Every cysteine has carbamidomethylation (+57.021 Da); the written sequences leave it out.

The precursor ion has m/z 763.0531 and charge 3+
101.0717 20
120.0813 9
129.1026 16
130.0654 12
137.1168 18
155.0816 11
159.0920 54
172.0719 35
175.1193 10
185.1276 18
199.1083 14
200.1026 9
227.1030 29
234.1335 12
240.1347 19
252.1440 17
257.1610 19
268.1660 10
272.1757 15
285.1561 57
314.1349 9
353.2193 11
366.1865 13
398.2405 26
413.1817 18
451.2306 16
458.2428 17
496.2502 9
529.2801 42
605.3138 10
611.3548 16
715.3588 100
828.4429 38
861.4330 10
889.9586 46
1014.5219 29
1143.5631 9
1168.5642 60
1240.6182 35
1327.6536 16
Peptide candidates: {"DK(+8.01)NPAAQQVSPEWIWACIR(+10.01)": "99%"}
Modified residues: a heavy SILAC label on K2 and a heavy SILAC label on R19 | Formula: C89[13C]12H153N23[15N]6O29S | Monoisotopic mass: 2286.1334 Da | Error: +1.8 ppm | Protein: DNA ligase 3 (LIG3, P49916) | Species: Homo sapiens | Observed mass: 2286.137 Da
What each peak is: 185.1276: y1, 458.2428: y3, 529.2801: y4, 715.3588: y5, 828.4429: y6, 1014.5219: y7, 1143.5631: y8, 1240.6182: y9, 1327.6536: y10, 252.1440: b2, 366.1865: b3, 605.3138: b6, 861.4330: b8, 234.1335: b2-H2O, 199.1083: PE-CO internal, 200.1026: AQ internal, 227.1030: PE internal, 240.1347: PAA internal, 314.1349: SPE internal, 413.1817: PEW internal, 496.2502: PAAQQ internal, 101.0717: imm(Q), 159.0920: imm(W)

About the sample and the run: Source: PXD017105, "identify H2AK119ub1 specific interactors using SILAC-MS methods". The sample is from Homo sapiens. Sample conditions: strain: HEK293T; material: nuclear extract pull-down; extract: mononucleosome pull-down, in-gel digest; bait: H2AK119ub1 mononucleosome and unmodified H2A mononucleosome mixed. Enzymatic digestion was performed using trypsin. Data were collected with HCD fragmentation on Q Exactive.